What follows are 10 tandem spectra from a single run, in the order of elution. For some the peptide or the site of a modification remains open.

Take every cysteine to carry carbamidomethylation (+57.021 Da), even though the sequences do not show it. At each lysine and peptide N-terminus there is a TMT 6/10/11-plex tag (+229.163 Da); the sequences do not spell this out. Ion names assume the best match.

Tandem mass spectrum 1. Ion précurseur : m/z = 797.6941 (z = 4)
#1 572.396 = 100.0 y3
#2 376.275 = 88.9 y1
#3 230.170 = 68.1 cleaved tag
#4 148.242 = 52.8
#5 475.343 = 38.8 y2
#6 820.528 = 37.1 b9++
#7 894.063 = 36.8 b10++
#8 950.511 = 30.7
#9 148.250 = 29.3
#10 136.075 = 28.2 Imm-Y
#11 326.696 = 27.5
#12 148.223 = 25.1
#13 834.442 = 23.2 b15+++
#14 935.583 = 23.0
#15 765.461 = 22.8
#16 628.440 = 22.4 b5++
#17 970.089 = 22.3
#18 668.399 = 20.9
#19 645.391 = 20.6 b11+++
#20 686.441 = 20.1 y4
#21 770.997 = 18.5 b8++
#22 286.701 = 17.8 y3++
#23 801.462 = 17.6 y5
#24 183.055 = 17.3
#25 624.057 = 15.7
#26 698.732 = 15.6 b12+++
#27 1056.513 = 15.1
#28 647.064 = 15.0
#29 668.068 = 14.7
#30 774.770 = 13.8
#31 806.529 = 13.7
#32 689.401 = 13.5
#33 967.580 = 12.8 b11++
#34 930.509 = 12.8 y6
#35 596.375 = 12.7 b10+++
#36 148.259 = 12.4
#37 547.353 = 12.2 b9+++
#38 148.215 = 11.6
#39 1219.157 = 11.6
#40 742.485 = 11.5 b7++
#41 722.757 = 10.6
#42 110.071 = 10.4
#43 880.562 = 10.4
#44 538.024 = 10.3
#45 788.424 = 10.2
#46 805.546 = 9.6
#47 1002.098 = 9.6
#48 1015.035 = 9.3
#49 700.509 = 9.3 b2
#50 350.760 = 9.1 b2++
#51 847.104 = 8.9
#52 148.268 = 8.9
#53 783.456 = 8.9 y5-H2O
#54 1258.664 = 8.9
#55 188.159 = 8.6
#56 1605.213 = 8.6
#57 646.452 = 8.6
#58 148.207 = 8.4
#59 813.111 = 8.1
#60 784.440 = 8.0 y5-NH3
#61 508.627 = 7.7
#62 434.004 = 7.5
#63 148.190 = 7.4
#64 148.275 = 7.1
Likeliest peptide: IKPTKPMGVFM[+15.9949]CYEDNPVK selected as M+1
P(correct): 99%
Alternative assignments: none close
Chemical formula: C133[13C]16H240N28[15N]4O37S3; Matched intensity: 53%; From protein: medium-chain acyl-CoA ligase (ACSM1, A0ABI7Z394); Stretches of unproven order: I1-K2, P3-K5, P6-M7

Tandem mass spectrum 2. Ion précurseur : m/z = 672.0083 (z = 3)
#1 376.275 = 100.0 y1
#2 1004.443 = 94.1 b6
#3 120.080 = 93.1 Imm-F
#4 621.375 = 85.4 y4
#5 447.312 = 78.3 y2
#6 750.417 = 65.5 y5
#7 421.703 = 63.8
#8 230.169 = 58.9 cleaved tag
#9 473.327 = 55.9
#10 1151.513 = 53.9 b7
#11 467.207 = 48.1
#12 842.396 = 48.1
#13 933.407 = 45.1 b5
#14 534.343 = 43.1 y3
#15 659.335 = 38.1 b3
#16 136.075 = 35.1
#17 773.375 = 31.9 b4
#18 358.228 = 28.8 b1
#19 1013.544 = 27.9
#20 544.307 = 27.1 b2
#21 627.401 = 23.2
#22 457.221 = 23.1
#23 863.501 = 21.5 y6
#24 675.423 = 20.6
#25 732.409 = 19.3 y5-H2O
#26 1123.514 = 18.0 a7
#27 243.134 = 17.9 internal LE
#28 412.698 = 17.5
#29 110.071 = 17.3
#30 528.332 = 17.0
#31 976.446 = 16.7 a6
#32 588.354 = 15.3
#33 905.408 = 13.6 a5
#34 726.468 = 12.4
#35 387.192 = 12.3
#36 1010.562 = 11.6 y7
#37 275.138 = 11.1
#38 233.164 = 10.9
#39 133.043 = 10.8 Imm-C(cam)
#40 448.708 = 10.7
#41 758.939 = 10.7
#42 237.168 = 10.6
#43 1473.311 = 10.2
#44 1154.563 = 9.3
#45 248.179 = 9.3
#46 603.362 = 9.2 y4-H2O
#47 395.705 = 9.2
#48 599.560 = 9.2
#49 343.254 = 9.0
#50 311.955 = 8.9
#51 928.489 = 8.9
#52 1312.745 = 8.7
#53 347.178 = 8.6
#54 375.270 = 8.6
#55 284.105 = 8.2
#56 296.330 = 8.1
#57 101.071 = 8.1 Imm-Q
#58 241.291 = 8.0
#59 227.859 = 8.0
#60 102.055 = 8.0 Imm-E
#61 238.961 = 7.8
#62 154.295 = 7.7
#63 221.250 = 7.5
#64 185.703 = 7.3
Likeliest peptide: QWN[+0.9840]NCAFLESSAK
P(correct): 98%
Alternative assignments: none close
Chemical formula: C83[13C]8H138N20[15N]2O27S; Mass error: -0.0 ppm; Matched intensity: 60%; From protein: small monomeric GTPase (RAP1B, A0ABI7WVY0); Stretches of unproven order: none

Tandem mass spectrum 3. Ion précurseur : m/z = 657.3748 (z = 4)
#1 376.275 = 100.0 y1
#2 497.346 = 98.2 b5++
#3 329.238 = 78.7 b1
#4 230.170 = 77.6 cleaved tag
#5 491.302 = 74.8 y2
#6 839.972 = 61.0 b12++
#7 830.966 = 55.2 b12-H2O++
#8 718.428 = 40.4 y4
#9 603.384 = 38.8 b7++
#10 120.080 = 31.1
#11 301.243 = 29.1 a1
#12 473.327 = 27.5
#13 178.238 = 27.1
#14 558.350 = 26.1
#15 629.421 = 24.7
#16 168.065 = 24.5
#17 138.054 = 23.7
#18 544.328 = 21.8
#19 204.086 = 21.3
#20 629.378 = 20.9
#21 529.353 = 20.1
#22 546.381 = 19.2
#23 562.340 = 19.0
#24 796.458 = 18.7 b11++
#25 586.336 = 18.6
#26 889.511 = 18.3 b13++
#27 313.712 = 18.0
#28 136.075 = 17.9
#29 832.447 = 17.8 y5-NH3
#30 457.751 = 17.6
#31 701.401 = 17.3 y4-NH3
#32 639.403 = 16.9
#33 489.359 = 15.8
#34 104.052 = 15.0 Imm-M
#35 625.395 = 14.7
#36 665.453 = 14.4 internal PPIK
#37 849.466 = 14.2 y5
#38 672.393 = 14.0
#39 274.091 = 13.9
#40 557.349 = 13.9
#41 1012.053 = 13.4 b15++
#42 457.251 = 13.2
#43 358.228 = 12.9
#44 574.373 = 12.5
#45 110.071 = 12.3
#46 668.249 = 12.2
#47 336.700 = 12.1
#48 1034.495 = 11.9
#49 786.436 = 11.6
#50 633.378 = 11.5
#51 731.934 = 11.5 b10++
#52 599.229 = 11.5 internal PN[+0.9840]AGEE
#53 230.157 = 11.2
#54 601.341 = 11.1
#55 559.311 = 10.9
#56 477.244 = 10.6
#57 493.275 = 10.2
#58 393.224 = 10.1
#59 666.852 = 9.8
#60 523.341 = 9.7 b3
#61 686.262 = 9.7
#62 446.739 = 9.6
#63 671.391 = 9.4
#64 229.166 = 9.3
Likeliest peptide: VPPIKPN[+0.9840]AGEESVMNLDK
P(correct): 98%
Alternative assignments: none close
Chemical formula: C108[13C]12H199N24[15N]3O35S; Mass error: +1.7 ppm; Matched intensity: 54%; From protein: Succinate dehydrogenase [ubiquinone] flavoprotein subunit, mitochondrial (SDHA, A0ABI7VTC6); Stretches of unproven order: I4-K5, P6-N7, A8-E10

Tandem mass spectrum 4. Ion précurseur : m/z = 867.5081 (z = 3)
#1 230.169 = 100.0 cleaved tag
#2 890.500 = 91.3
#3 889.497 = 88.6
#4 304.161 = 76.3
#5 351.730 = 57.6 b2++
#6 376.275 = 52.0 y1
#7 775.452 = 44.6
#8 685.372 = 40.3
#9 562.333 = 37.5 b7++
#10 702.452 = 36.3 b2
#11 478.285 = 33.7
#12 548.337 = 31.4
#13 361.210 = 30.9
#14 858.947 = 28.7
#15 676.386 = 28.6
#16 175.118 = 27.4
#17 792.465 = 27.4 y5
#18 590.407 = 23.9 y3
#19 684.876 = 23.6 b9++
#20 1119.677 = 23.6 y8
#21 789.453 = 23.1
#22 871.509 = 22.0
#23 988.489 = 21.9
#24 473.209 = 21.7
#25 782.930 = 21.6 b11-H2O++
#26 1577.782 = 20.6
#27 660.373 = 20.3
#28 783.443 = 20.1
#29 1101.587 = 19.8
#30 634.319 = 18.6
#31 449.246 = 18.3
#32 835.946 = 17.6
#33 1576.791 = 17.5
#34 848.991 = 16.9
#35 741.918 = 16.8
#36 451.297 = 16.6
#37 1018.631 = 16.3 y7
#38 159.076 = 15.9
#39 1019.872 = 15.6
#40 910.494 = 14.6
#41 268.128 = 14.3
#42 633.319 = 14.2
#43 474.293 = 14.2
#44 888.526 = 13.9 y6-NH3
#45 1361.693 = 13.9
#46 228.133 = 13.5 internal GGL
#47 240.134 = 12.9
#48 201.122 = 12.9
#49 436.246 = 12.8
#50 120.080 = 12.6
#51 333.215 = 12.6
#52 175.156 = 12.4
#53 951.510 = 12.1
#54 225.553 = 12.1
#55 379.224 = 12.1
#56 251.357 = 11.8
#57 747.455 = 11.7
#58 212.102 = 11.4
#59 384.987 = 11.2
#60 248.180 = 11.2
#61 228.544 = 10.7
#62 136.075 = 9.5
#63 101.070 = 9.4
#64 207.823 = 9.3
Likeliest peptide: KN[+0.9840]GGLGHMNITLLSDLTK
P(correct): 80%
Alternative assignments: other, probability 20%

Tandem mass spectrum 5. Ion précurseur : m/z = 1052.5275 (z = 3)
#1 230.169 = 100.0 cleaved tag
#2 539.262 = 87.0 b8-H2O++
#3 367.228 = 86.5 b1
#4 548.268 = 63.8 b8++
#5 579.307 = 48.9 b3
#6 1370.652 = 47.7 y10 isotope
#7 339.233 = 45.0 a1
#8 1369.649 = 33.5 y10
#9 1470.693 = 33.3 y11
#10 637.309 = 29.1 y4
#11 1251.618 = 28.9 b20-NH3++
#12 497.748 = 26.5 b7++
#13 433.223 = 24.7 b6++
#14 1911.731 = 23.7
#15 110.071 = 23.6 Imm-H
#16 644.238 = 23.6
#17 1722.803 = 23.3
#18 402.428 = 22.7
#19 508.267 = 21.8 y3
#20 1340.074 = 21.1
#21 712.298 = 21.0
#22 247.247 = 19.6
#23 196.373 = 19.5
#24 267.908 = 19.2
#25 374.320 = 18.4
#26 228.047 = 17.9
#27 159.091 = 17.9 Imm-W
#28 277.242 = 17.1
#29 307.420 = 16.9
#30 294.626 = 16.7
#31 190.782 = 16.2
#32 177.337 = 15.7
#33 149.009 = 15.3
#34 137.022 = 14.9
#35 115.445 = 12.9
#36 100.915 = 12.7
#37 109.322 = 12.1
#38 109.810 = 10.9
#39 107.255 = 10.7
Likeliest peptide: HPN[+0.9840]GTQETILLNHTFNETQIEWFR
P(correct): 90%
Alternative assignments: none close
Chemical formula: C139[13C]4H212N37[15N]O43; Mass error: -2.2 ppm; Matched intensity: 64%; From protein: Aconitate hydratase, mitochondrial (ACO2, A0ABI8ADN6); Stretches of unproven order: P2-N3, G4-Q6, I9-H13, F15-I20, W22-R24

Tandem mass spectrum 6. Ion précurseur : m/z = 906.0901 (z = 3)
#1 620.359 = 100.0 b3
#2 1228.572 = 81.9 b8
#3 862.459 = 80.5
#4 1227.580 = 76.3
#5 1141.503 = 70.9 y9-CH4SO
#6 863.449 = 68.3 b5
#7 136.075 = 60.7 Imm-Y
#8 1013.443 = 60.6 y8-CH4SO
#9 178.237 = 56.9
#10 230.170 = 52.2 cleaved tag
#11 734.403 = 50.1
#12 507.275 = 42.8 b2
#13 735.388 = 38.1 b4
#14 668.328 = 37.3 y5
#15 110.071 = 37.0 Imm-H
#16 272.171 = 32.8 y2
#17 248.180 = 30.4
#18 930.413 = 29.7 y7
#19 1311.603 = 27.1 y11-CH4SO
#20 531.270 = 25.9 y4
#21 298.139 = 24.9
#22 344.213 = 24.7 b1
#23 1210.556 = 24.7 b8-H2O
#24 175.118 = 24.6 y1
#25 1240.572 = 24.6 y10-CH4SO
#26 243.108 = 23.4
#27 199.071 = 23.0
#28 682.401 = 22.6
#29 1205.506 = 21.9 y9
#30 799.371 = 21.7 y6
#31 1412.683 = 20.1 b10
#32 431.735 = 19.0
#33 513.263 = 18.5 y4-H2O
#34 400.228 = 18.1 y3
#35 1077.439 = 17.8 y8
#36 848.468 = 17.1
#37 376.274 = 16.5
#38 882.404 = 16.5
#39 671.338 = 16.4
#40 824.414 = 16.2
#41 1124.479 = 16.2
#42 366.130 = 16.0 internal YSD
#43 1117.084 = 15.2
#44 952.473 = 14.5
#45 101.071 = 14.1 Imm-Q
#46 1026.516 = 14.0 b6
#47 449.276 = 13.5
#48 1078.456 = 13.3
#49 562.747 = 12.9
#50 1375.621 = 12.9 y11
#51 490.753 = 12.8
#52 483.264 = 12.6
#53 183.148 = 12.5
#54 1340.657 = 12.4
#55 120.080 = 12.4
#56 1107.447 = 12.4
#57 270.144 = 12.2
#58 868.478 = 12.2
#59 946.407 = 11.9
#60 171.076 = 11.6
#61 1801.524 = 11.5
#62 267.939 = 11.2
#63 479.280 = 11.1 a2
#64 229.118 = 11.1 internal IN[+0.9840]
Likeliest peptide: NYIN[+0.9840]QYSDIAVQM[+15.9949]MMHMQPR
P(correct): 65%
Alternative assignments: NYINQ[+0.9840]YSDIAVQMM[+15.9949]MHMQPR, probability 10%; NYINQ[+0.9840]YSDIAVQM[+15.9949]MMHMQPR, probability 10%; other, probability 15%
Too few site-determining ions to place the modification firmly.
From protein: Prosaposin (PSAP, A0ABI7YHN0)

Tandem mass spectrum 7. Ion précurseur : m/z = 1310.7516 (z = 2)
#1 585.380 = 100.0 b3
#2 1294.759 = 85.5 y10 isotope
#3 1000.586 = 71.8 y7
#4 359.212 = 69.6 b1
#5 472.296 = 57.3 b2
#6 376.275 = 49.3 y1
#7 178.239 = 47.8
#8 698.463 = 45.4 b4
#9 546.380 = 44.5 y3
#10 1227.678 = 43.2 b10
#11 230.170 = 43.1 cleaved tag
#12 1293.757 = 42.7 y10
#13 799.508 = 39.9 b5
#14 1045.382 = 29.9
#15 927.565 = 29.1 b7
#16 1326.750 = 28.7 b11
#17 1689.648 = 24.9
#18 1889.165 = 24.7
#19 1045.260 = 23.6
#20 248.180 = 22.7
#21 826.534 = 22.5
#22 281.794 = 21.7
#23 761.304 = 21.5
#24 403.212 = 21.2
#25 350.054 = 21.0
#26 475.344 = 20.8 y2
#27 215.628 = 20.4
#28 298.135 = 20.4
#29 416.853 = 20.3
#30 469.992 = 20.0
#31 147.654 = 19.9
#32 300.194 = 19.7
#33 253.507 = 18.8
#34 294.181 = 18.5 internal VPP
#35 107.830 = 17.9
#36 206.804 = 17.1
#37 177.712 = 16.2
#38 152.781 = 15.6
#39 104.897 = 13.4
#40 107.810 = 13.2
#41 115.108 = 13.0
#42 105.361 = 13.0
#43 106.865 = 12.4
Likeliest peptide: EIIITAGGENVPPVPIEDAVK selected as M+1
P(correct): 99%
Alternative assignments: none close
Chemical formula: C113[13C]8H201N25[15N]2O36; Matched intensity: 59%; From protein: Long-chain-fatty-acid--CoA ligase ACSBG1 (ACSBG1, A0ABI7Z3X1); Stretches of unproven order: A6-G7, G8-N10, P12-V14, P15-D18

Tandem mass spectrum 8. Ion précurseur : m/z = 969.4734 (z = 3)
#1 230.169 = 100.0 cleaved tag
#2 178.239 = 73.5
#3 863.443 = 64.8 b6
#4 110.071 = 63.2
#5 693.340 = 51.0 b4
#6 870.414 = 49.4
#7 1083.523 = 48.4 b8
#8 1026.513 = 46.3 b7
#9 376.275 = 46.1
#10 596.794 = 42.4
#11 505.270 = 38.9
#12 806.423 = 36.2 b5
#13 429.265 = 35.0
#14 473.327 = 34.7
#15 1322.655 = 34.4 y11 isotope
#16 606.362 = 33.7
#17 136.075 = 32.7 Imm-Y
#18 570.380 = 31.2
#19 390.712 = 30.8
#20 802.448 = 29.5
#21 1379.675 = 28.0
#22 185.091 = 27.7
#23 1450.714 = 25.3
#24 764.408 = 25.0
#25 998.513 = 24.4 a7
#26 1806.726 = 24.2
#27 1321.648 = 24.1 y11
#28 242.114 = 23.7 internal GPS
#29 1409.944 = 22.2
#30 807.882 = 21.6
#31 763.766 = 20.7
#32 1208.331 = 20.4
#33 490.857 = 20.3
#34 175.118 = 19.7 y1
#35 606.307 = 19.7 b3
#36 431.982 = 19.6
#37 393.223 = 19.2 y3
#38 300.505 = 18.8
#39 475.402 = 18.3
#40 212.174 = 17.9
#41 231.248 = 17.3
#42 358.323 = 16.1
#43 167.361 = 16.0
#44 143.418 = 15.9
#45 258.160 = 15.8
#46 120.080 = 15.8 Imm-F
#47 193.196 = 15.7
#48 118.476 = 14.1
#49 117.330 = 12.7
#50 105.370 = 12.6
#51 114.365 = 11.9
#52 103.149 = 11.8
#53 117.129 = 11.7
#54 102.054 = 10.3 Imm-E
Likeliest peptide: DNFSIGYGPSSTAGPTCSLLQEAFR selected as M+2
P(correct): 90%
Alternative assignments: none close
Chemical formula: C124[13C]4H195N32[15N]O42S; Matched intensity: 37%; From protein: Beta-hexosaminidase subunit beta (HEXB, P49614); Stretches of unproven order: D1-F3, P9-G14, P15-E22, A23-F24

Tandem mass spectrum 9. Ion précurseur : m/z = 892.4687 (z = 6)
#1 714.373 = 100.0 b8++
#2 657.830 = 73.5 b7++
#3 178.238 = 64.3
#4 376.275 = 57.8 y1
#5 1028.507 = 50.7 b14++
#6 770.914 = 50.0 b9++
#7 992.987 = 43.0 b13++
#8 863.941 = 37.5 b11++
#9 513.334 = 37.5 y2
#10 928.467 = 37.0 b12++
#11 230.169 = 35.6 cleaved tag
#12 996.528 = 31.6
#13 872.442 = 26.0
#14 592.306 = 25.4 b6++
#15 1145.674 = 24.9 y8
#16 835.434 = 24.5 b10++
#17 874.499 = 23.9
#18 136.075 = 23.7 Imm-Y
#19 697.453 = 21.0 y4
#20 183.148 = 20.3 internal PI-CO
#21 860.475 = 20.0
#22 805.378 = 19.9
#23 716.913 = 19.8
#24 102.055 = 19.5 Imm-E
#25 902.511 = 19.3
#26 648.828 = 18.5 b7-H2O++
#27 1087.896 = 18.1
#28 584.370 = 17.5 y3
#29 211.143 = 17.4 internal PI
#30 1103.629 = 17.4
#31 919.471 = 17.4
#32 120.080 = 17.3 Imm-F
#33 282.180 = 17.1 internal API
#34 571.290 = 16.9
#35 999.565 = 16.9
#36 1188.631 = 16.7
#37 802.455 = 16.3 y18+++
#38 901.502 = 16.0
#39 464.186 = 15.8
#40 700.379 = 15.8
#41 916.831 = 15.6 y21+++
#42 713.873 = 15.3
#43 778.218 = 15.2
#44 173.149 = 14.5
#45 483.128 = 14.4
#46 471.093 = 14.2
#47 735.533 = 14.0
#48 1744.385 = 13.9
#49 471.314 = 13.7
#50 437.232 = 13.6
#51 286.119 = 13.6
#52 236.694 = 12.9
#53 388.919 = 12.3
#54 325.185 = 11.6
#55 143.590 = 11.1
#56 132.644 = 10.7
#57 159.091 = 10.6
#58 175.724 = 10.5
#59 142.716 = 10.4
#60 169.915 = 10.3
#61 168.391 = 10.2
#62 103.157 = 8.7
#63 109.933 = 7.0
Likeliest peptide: KDYCGTMIIEGEEAPIAYTLDDTKPDGNYAAIMGFILAHK selected as M+1
P(correct): 90%
Alternative assignments: none close
Chemical formula: C229[13C]16H383N51[15N]4O71S3; Matched intensity: 55%; From protein: Amine oxidase (MAOB, A0ABI7VS46); Stretches of unproven order: K1-T6, P15-T19, L20-D22, T23-I32, M33-I36

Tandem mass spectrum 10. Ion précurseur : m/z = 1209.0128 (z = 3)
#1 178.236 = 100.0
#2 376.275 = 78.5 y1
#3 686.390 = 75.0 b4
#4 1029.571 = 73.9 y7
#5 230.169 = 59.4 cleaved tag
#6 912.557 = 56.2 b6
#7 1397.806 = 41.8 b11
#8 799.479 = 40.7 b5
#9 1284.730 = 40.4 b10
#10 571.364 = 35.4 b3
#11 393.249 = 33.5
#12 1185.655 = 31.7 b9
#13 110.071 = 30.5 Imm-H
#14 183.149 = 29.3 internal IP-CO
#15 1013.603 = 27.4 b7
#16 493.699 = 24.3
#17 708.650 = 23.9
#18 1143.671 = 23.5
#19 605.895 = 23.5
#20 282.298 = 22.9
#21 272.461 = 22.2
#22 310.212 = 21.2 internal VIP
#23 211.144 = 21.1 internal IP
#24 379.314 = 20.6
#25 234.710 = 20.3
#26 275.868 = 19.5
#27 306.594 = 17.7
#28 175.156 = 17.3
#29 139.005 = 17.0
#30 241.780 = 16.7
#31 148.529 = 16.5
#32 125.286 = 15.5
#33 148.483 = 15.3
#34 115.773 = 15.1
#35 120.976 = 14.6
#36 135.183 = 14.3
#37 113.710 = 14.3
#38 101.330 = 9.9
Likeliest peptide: IIDDLLTN[+0.9840]GVIPIVTLYHFDLPQALEDK
P(correct): 85%
Alternative assignments: other, probability 15%
Chemical formula: C163[13C]8H272N34[15N]2O49; Mass error: +1.6 ppm; Matched intensity: 56%; From protein: Glucosylceramidase beta 3 (gene/pseudogene) (GBA3, A0ABI7ZG03); Stretches of unproven order: I1-D3, N8-G9, P12-L21, P22-D27

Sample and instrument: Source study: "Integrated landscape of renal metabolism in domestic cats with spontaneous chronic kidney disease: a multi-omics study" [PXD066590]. Taxonomy: Felis catus. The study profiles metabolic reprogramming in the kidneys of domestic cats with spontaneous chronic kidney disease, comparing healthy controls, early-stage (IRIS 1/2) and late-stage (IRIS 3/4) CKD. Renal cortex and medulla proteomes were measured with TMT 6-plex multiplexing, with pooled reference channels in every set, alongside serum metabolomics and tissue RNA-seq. Recorded for this sample: material: kidney cortex. The proteins had been digested by trypsin. Mass spectrometer: Orbitrap Fusion Lumos.